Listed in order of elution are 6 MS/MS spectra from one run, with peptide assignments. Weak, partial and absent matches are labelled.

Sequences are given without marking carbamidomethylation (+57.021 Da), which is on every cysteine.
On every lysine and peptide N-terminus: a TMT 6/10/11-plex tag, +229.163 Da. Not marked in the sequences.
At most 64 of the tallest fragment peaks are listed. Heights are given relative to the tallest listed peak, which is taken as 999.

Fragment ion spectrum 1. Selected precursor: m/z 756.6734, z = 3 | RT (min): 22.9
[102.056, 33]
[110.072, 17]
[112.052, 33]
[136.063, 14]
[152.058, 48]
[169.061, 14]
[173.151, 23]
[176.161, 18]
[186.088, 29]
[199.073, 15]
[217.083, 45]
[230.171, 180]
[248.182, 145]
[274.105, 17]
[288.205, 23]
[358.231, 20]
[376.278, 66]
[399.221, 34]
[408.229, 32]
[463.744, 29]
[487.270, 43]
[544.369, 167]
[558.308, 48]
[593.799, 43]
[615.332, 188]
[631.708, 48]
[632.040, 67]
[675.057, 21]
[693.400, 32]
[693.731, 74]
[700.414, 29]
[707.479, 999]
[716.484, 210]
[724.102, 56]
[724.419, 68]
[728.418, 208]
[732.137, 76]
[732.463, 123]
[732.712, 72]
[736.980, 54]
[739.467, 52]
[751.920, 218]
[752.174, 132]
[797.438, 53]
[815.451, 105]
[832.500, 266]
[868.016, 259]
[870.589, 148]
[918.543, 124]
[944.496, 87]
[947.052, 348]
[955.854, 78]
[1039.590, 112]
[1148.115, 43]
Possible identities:
1. QRVDSDQS(ph)S(ph)WQEGK: 0.25
Identified fragments: 102.06 (imm(E)), 358.23 (b1), 376.28 (y1), 399.22 (b5-H2O^2), 408.23 (b5^2), 728.42 (b4), 797.44 (b5-H2O), 815.45 (b5)

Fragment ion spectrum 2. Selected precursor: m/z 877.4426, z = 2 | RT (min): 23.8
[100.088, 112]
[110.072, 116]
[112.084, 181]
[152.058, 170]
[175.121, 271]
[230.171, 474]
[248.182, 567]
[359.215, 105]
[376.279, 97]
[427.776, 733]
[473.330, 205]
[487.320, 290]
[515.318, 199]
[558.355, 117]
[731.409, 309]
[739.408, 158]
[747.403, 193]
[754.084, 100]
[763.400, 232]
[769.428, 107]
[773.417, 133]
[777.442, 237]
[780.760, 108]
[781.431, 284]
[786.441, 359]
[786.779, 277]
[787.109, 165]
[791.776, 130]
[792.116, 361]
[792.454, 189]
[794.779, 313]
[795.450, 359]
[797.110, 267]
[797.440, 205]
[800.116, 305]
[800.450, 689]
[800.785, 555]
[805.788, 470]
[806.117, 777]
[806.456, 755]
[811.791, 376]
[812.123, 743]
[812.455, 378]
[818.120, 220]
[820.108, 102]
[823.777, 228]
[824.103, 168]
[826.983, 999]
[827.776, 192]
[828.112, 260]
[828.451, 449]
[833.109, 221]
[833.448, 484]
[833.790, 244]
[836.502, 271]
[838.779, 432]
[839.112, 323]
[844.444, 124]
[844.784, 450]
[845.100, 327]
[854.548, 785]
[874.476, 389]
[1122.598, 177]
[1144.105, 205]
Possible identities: no peptide assigned

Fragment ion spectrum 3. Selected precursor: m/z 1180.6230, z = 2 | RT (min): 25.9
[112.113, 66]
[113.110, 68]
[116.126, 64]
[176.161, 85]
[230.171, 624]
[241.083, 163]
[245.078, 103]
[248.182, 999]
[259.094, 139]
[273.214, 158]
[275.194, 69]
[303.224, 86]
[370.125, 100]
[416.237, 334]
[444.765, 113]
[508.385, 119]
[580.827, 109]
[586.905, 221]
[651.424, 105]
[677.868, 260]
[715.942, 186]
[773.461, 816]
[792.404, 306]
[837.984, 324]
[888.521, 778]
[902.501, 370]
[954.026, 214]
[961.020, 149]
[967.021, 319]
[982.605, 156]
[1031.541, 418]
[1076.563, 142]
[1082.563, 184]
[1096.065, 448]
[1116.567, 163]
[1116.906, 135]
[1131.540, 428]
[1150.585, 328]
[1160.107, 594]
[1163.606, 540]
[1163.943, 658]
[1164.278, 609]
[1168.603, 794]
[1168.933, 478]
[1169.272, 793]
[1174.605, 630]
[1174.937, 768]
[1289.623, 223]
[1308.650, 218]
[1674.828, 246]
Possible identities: no reliable match

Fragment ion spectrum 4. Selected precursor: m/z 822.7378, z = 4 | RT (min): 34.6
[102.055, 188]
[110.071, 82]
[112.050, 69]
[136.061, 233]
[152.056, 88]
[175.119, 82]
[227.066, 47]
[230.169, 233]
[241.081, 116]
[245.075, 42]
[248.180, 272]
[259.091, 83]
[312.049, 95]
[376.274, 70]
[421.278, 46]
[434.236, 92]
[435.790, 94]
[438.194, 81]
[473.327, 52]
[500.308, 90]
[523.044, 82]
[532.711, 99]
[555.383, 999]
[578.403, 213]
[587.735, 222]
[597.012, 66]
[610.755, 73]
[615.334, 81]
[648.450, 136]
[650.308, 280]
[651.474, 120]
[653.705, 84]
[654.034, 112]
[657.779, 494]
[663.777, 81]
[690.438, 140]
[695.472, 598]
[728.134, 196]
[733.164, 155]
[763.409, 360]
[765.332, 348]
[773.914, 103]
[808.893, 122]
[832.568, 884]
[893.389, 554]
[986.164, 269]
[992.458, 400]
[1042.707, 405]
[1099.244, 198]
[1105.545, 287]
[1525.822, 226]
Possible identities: not identified

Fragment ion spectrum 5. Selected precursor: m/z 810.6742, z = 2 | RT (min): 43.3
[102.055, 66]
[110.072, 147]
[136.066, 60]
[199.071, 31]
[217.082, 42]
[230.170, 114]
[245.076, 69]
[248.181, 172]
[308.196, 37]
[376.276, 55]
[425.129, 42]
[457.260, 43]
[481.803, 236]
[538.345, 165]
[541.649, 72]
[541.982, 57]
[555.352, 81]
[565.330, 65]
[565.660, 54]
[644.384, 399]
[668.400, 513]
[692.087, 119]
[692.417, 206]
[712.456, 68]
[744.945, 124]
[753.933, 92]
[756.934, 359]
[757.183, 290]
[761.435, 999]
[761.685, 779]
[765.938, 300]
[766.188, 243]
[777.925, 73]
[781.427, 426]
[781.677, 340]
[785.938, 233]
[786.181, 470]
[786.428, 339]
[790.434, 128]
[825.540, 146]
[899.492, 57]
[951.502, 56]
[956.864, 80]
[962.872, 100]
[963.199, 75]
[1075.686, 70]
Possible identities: none found

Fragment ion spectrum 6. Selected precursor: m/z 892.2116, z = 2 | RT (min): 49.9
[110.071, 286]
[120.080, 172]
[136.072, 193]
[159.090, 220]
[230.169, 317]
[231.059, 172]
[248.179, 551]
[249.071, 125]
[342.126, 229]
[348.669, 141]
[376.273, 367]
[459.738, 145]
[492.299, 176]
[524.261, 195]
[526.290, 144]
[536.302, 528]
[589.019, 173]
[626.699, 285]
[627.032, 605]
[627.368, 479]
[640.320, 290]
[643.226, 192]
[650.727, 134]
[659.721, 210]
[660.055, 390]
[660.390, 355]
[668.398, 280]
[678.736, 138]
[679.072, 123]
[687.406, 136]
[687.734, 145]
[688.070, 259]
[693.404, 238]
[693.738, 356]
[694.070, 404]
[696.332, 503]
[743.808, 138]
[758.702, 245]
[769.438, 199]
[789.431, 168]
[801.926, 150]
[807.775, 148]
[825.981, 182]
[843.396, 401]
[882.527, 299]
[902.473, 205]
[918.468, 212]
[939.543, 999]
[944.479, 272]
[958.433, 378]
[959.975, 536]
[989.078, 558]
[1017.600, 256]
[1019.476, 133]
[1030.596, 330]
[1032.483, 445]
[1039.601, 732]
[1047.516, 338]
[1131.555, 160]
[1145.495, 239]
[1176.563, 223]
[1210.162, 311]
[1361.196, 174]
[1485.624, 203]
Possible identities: not identified

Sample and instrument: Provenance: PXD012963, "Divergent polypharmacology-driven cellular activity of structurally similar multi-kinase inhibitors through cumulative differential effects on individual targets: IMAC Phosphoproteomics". Biological source: Homo sapiens. The study compares two structurally related multi-kinase inhibitors, foretinib and cabozantinib, in lung cancer cells to explain their different anticancer activity. This dataset holds IMAC phosphoproteomics of H1155 cells treated with either drug or DMSO in duplicate, with all six samples combined in one TMT 6-plex pool and split into fractions. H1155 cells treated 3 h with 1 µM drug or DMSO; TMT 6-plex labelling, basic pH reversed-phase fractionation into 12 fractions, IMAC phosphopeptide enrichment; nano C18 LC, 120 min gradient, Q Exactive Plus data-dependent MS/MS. Sample conditions: strain: NCI-H1155; material: cells; health: lung cancer cell line; dose: 1 µM; time: 3 h; extract: IMAC phosphopeptide enrichment; tmt channels: DMSO vehicle, foretinib, cabozantinib (duplicates each). The digest was prepared with trypsin.